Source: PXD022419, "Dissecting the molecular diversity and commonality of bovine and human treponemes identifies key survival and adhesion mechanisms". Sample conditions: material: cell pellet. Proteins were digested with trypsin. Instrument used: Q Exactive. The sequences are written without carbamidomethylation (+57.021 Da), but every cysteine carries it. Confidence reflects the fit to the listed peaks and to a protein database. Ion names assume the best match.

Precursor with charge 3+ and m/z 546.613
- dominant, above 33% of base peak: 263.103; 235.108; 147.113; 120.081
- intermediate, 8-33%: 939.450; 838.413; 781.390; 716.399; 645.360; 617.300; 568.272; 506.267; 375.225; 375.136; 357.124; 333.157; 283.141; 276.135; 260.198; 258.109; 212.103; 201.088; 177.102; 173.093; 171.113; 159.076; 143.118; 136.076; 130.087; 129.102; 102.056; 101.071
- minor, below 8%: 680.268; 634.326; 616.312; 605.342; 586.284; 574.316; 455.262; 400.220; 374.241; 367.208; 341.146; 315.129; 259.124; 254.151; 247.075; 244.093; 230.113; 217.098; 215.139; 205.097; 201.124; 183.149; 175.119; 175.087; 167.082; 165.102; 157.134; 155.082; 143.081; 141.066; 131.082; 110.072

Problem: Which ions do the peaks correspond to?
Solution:
m/z 147.113: y1
m/z 260.198: y2
m/z 375.225: y3
m/z 506.267: y4
m/z 634.326: y5
m/z 781.390: y6
m/z 838.413: y7
m/z 171.113: b2
m/z 400.220: b5
m/z 586.284: b7
m/z 129.102: y1-H2O
m/z 130.087: y1-NH3
m/z 616.312: y5-H2O
m/z 617.300: y5-NH3
m/z 568.272: b7-H2O
m/z 143.118: a2
m/z 212.103: int. AGT-H2O
m/z 230.113: int. AGT
m/z 258.109: int. AEG
m/z 333.157: int. GFQ
m/z 375.136: int. QMD
m/z 101.071: imm. Q
m/z 102.056: imm. E
m/z 120.081: imm. F

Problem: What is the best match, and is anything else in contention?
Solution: VAGTAEGITGFQMDIK (secure)

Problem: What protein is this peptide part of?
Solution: Polyribonucleotide nucleotidyltransferase (pnp, A0AA87NT67, Treponema medium), residues 493 to 508.